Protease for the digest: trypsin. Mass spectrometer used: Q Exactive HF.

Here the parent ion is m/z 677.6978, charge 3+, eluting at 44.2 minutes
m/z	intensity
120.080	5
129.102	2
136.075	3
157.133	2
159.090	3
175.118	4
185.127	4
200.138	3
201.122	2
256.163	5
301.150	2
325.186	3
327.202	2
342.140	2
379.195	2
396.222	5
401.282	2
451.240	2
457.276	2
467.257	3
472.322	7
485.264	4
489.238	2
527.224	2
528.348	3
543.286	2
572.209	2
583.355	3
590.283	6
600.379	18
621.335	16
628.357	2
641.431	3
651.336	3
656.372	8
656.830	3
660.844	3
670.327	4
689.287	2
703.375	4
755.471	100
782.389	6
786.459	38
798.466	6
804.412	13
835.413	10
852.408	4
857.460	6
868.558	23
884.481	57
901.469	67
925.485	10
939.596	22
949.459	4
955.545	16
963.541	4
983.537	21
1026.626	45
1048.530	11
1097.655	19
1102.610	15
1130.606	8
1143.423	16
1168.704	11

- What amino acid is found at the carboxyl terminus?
  Arginine, R.

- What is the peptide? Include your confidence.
  SRDIALVEVFPTLTGQER (firm, 99%)

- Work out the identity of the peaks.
  901.469 -> y8; 884.481 -> b8; 983.537 -> b9; 804.412 -> y7; 1048.530 -> y9; 1130.606 -> b10; 656.372 -> b6; 590.283 -> y5; 120.080 -> F immonium; 963.541 -> y17-18^2+; 703.375 -> y6; 175.118 -> y1; 451.240 -> y8^2+; 489.238 -> y4; 543.286 -> b5; 342.140 -> b3-17

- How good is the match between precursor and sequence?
  We calculate m/z 677.7005, so the error is -4.0 ppm.

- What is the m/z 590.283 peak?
  The signal at m/z 590.283 corresponds to y5, namely the last 5 residues (TGQER), charge 1+.

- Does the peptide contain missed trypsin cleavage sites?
  1 missed: after R2.

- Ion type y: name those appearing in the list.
  y1, y4, y5, y6, y7, y8 and y9.